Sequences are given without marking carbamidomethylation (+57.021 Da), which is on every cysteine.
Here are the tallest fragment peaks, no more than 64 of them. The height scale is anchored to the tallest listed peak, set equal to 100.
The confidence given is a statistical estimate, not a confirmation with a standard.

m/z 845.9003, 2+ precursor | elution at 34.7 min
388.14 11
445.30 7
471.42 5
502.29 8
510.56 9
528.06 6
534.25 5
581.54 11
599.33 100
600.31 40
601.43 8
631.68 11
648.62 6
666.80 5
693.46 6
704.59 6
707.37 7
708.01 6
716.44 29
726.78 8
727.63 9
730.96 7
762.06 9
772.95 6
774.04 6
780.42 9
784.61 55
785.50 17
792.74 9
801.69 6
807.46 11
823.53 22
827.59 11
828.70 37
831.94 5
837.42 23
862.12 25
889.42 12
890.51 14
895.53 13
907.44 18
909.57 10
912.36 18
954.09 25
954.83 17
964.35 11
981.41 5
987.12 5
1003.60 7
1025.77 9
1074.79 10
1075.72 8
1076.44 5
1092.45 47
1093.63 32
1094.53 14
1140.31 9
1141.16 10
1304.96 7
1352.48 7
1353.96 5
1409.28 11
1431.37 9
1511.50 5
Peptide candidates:
- MQQYDLQGQPYGTR[+6.0201]	99%
PTMs: a heavy SILAC label on R14
Formula: C66[13C]6H109N21O24S
Theoretical neutral mass: 1689.7876 Da
Mass error: -0.9 ppm
Backbone bonds with an ion: 11 of 13
Protein match: BOS complex subunit NCLN (Ncln, Q8VCM8)
Residues: 51-64
Residues whose order the peaks leave open: G12-R14
Annotation: b3 = 388.14, y4 = 502.29, b4-NH3 = 534.25, y5 = 599.33, y5 13C = 600.31, y12-H2O++ = 707.37, y12++ = 716.44, y13++ = 780.42, y7 = 784.61, y7 13C = 785.50, b7-H2O = 889.42, b7 = 907.44, y8 = 912.36, b8 = 964.35, y9 = 1025.77, b9 = 1092.45, b9 13C = 1093.63, y10 = 1140.31, b11 = 1352.48

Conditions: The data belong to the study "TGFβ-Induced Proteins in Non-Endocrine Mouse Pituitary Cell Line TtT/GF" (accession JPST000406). Taxonomy: Mus musculus. TtT/GF cells SILAC-labelled (light Arg/Lys vs 13C6 Arg/Lys); vehicle (light) mixed with TGFβ or SB431542 (heavy) samples; proteins fractionated into about 24 fractions; LC-MS/MS on LTQ Orbitrap. The digesting enzyme was trypsin. MS instrument: LTQ Orbitrap. The fragment scans are low resolution (about ±0.5 m/z).